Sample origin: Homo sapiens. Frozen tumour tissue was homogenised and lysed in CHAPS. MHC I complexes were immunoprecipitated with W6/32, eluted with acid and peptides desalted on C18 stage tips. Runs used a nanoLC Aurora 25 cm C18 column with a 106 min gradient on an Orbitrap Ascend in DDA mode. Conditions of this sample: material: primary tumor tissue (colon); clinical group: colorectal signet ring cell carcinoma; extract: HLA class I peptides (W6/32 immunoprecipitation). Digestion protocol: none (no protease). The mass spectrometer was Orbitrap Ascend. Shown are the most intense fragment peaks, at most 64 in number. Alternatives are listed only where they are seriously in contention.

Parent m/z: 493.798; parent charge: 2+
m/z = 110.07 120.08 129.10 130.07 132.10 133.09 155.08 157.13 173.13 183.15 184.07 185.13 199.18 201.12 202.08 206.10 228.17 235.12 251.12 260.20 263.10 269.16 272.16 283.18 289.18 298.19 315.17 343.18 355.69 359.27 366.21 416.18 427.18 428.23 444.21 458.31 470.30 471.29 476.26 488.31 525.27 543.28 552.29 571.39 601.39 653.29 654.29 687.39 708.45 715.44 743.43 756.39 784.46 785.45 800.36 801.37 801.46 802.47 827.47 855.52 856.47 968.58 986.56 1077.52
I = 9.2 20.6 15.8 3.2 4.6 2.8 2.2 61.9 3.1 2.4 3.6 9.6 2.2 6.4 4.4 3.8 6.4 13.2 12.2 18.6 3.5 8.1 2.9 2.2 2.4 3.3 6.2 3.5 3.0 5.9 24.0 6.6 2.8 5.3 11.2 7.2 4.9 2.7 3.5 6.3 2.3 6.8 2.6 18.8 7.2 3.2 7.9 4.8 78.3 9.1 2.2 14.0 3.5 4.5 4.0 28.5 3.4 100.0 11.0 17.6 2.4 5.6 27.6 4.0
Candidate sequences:
  ALSNLEVKL [99%]
PTMs: none; Matched intensity: 36%; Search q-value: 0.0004
Peak assignments:
* 132.10 = y_1
* 260.20 = y_2
* 359.27 = y_3
* 488.31 = y_4
* 601.39 = y_5
* 715.44 = y_6
* 802.47 = y_7
* 185.13 = b_2
* 272.16 = b_3
* 470.30 = y_4-H2O
* 784.46 = y_7-H2O
* 157.13 = a_2
* 315.17 = int LSN
* 444.21 = int SNLE